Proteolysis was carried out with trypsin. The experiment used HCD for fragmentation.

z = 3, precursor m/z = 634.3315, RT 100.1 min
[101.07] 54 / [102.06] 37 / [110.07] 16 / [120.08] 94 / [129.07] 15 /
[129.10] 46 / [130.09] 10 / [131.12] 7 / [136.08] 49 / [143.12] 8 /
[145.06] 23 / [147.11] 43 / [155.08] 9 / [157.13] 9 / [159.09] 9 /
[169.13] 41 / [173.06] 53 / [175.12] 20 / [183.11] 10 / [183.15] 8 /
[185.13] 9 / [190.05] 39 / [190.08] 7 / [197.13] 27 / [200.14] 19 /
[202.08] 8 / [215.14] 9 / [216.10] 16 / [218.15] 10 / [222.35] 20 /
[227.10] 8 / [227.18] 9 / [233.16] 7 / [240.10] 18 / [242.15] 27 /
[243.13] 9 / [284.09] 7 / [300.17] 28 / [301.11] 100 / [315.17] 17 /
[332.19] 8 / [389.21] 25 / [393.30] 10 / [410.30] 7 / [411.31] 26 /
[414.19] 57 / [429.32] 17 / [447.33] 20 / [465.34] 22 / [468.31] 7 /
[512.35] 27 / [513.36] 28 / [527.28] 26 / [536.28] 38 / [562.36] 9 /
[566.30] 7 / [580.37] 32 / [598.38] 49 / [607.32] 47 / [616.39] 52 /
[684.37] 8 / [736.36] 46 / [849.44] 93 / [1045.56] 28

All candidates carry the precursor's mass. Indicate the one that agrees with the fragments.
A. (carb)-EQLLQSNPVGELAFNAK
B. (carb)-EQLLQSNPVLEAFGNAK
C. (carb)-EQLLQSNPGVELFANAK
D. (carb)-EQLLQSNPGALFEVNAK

The answer is B, (carb)-EQLLQSNPVLEAFGNAK.

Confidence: 0.99
What each peak is: {"y1": 147.11, "y2": 218.15, "y3": 332.19, "y4": 389.21, "y5": 536.28, "y6": 607.32, "y7": 736.36, "y8": 849.44, "y10": 1045.56, "b1": 173.06, "b2": 301.11, "b3": 414.19, "b4": 527.28, "y1-H2O": 129.10, "y1-NH3": 130.09, "y2-H2O": 200.14, "y3-NH3": 315.17, "b2-NH3": 284.09, "a1": 145.06, "internal PV-CO": 169.13, "internal PV": 197.13, "internal SN": 202.08, "internal LE-CO": 215.14, "internal QS": 216.10, "internal LL": 227.18, "internal QL": 242.15, "internal LE": 243.13, "imm. Q": 101.07, "imm. E": 102.06, "imm. F": 120.08}